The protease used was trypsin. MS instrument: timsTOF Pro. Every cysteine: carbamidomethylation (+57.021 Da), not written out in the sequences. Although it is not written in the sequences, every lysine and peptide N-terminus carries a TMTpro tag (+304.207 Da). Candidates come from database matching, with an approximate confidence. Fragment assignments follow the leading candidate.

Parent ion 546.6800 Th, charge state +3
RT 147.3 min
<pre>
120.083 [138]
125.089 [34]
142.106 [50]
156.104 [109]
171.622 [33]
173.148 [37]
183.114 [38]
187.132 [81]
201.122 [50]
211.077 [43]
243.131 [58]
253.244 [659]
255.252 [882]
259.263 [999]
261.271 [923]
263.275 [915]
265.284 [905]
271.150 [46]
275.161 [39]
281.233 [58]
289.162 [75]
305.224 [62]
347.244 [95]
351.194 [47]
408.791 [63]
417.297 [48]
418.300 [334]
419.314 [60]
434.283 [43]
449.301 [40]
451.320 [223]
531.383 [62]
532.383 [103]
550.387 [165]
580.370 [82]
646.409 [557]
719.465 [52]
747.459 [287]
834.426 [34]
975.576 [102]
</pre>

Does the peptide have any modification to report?
No reportable modification.

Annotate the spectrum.
mz,ion
451.320,y1 +K
550.387,y2 +V
418.300,b1 +I
531.383,b2 +L
646.409,b3 +D
747.459,b4 +T
975.576,b6 +ID
719.465,a4

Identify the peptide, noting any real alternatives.
1. ILDTIDIVK [near certain, 99%]

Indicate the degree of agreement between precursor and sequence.
Calculation gives m/z 546.6826, hence an error of -4.8 ppm.